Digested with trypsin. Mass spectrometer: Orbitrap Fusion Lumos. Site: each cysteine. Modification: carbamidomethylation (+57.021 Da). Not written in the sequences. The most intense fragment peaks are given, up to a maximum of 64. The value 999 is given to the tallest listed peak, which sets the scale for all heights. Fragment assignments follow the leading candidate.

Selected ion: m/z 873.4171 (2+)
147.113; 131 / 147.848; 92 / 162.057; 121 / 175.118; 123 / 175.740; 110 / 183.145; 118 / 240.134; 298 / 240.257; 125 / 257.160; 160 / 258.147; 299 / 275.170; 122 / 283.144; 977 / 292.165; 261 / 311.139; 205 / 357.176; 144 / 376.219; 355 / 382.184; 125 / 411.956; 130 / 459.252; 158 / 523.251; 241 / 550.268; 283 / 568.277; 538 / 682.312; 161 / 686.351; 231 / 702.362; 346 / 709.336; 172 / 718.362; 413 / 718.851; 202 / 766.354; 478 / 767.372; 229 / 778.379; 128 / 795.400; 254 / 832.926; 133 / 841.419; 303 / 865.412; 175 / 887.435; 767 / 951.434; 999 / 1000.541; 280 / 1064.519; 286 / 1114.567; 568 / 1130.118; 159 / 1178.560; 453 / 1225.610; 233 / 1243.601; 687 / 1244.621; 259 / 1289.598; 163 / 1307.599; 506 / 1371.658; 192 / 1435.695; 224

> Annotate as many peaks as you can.
- 147.113: y(1)
- 275.170: y(2)
- 376.219: y(3)
- 523.251: y(4)
- 709.336: y(5)
- 766.354: y(6)
- 951.434: y(8)
- 1064.519: y(9)
- 1178.560: y(10)
- 1307.599: y(11)
- 1435.695: y(12)
- 718.362: y(12)²⁺
- 311.139: b(2)
- 568.277: b(4)
- 682.312: b(5)
- 795.400: b(6)
- 257.160: y(2)-H2O
- 258.147: y(2)-NH3
- 459.252: y(4)-CH4SO
- 887.435: y(8)-CH4SO
- 1114.567: y(10)-CH4SO
- 1243.601: y(11)-CH4SO
- 1289.598: y(11)-H2O
- 686.351: y(12)-CH4SO²⁺
- 550.268: b(4)-H2O
- 778.379: b(6)-NH3
- 283.144: a(2)
- 841.419: p-CH4SO²⁺
- 292.165: int YK
- 357.176: int ENL

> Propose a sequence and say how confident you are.
FYKENLGQGWM(+15.99)TQK
Match confidence: 0.99

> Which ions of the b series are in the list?
b2, b4, b5 and b6.

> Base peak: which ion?
The ion y(8) accounts for m/z 951.434: the last 8 residues (GQGWMTQK), charge 1+.